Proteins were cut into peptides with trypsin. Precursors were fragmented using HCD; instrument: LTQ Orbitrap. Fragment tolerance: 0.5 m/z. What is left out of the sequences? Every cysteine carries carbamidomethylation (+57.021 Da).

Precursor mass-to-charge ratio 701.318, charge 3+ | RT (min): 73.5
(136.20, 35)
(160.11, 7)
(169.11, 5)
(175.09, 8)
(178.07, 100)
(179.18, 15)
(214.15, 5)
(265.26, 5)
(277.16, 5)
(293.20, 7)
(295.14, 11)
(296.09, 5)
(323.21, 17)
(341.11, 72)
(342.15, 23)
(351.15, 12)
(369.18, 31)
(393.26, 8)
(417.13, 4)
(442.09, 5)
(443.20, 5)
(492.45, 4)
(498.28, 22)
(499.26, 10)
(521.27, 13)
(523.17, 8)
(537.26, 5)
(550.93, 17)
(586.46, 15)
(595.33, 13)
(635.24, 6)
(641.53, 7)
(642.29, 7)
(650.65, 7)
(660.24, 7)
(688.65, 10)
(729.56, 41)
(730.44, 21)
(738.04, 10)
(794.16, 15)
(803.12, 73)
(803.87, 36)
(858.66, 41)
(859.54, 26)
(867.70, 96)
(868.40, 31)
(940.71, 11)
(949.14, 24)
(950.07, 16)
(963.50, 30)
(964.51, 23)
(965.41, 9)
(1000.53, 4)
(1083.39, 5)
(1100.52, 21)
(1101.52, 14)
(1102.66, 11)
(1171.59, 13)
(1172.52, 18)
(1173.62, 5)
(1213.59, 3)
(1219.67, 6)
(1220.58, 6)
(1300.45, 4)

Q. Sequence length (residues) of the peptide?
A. The peptide has 17 residues.

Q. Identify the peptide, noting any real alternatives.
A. [+42.0106]-YYEFGTQAHSNQIQSMR
Certainty: fairly confident, 85%

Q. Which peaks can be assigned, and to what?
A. imm. Y (136.20); y1 (175.09); a1 (178.07); b4^2 (323.21); a2 (341.11); b2-H2O (351.15); b2 (369.18); y3 (393.26); b3 (498.28); b3 isotope (499.26); y4 (521.27); y9^2 (550.93); y10^2 (586.46); y11-H2O^2 (641.53); y13^2 (729.56); y14^2 (803.12); y15-H2O^2 (858.66); y15^2 (867.70); y16^2 (949.14); y8 (963.50); y9 (1100.52); y9 isotope (1101.52); y10 (1171.59)

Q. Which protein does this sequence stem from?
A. Beta-crystallin A2 (cryba2a, Q6IQU2), residues 177 to 193.